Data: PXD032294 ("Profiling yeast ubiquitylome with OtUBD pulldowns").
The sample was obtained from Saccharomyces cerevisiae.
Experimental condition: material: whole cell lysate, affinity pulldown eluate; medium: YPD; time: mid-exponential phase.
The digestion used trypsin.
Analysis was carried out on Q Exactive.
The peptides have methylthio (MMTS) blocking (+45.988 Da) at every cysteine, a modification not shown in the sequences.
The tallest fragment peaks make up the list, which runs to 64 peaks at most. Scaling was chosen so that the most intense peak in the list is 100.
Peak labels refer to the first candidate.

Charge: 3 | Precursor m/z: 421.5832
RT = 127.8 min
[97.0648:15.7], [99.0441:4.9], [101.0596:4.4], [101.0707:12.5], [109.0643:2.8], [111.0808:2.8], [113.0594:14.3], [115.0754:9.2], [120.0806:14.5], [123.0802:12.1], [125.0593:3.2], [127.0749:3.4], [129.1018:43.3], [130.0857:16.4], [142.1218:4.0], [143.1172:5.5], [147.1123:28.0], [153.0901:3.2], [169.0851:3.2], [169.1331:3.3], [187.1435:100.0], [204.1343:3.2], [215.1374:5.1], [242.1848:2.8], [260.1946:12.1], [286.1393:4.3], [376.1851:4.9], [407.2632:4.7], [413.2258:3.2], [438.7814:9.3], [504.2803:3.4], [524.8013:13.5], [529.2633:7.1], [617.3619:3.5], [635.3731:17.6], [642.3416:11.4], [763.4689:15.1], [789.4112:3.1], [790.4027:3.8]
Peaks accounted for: 147.1123 y1 | 260.1946 y2 | 407.2632 y3 | 204.1343 y3++ | 635.3731 y5 | 763.4689 y6 | 438.7814 y7++ | 524.8013 y9++ | 215.1374 b2 | 129.1018 y1-H2O | 130.0857 y1-NH3 | 242.1848 y2-H2O | 617.3619 y5-H2O | 187.1435 a2 | 286.1393 int. IGD | 376.1851 int. DIF | 504.2803 int. KDIF | 120.0806 imm(F)
Assignment: TIGDLKDIFIK
Assignment confidence: confident, 99%
Elemental formula: C59H99N13O17 | Error: -0.3 ppm | Bonds covered: 7 of 10 | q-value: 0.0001 | Organism: Saccharomyces cerevisiae | Order not fixed by the main ion series: T1-I2, G3-D4, D7-I8